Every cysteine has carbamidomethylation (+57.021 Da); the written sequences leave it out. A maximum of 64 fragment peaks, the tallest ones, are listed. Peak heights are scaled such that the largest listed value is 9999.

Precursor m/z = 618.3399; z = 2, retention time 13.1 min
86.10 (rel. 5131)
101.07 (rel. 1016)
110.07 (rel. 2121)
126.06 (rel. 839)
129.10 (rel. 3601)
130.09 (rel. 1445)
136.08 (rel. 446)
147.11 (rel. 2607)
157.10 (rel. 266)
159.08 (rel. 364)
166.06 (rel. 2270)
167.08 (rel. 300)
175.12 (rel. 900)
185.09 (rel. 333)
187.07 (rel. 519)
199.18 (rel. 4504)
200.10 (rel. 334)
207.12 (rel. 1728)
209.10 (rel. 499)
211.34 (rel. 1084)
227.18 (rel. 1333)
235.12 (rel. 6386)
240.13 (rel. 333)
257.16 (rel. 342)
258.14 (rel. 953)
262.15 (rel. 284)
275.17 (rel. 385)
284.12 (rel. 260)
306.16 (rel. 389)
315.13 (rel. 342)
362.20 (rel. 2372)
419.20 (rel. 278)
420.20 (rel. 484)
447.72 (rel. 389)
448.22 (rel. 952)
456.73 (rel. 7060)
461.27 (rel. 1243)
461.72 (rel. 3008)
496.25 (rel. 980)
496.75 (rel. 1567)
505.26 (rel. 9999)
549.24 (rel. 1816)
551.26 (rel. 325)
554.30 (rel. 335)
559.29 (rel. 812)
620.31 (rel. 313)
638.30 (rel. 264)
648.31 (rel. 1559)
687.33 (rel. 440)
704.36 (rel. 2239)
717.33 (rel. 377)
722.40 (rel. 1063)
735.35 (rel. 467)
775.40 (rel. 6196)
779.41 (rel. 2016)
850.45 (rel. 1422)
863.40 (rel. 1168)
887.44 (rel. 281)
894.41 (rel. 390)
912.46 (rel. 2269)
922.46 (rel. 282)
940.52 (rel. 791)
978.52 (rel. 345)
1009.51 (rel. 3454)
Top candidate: LLPHANEVSQK
Probability correct: 99%
Other candidates: none close
Modified residues: none; Chemical formula: C54H90N16O17; Calculated monoisotopic mass: 1234.6670 Da; Mass error: -1.4 ppm; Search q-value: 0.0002; Protein: Apolipoprotein A-IV (APOA4, P06727); Residues: 113-123; Organism: Homo sapiens; Order taken from the database: H4-A5, N6-E7
Peak annotations: L/I immonium (86.10), Q immonium (101.07), H immonium (110.07), y1-H2O (129.10), y1-NH3 (130.09), y1 (147.11), a2 (199.18), PH-CO internal (207.12), HA internal (209.10), b2 (227.18), PH internal (235.12), y2-H2O (257.16), y2-NH3 (258.14), y2 (275.17), PHA internal (306.16), ANE internal (315.13), y3 (362.20), PHAN internal (420.20), y8-H2O(2+) (447.72), y8-NH3(2+) (448.22), y8(2+) (456.73), y4 (461.27), y9-H2O(2+) (496.25), y9-NH3(2+) (496.75), y9(2+) (505.26), PHANE internal (549.24), PHANEV internal (648.31), y6-NH3 (687.33), y6 (704.36), y8 (912.46), y9 (1009.51)

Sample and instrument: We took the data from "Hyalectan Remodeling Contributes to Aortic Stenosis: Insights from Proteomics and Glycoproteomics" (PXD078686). Species: Homo sapiens. The sample: material: aortic valve leaflet; extract: 4 M guanidine hydrochloride extract (core matrisome), deglycosylated. Proteolytic enzyme: trypsin. Mass spectrometer: Q Exactive HF. Fragmentation method: HCD.